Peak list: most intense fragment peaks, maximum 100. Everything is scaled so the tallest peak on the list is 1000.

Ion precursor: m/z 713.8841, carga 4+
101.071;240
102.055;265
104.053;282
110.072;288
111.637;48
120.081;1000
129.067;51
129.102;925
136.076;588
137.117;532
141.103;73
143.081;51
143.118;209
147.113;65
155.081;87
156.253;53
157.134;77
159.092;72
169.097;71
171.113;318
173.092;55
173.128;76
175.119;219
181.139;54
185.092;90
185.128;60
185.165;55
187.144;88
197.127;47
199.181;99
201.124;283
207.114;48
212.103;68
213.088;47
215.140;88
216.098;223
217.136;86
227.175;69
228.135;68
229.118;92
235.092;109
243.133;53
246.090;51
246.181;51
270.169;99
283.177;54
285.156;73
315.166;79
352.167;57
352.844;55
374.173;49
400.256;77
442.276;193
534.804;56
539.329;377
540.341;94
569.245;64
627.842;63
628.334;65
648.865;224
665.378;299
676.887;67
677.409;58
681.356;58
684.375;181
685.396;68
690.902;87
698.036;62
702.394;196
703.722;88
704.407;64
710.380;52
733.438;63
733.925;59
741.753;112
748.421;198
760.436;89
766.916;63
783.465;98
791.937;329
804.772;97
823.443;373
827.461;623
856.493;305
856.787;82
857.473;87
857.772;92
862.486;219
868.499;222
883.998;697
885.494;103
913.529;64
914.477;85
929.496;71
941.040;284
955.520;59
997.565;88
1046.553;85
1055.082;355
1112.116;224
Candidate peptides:
1. IGNTGGMLDNILASKLYRPGSVAYVSR, 0.90
Modified residues: none
Theoretical neutral mass: 2851.5014 Da
Intensity explained: 33%
Backbone bonds with an ion: 11 of 26
Taxon: Homo sapiens
Neutral mass: 2851.507 Da
Residues whose order the peaks leave open: I1-G2, T4-L8, N10-I11, Y17-S26
Peak annotations: 883.998: y16 2+, 827.461: y15 2+, 136.076: imm(Y), 1055.082: y19 2+, 791.937: y14 2+, 171.113: b2, 665.378: y18 3+, 104.053: imm(M), 216.098: int. TGG, 175.119: y1, 143.118: a2, 748.421: y13 2+, 684.375: y12 2+, 703.722: y19 3+, 997.565: y18 2+, 1046.553: y19-NH3 2+, 856.787: y24 3+, 315.166: int. GSVA, 400.256: int. LASK, 285.156: b3, 627.842: y11 2+, 246.090: int. GGM

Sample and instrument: Source species: Homo sapiens. Experimental condition: strain: MCF-7; material: cell lysate; method: SILAC, Q Exactive; silac pair: MCF-7 vs MCF-7 control. Proteolytic enzyme: trypsin. Fragmentation method: HCD.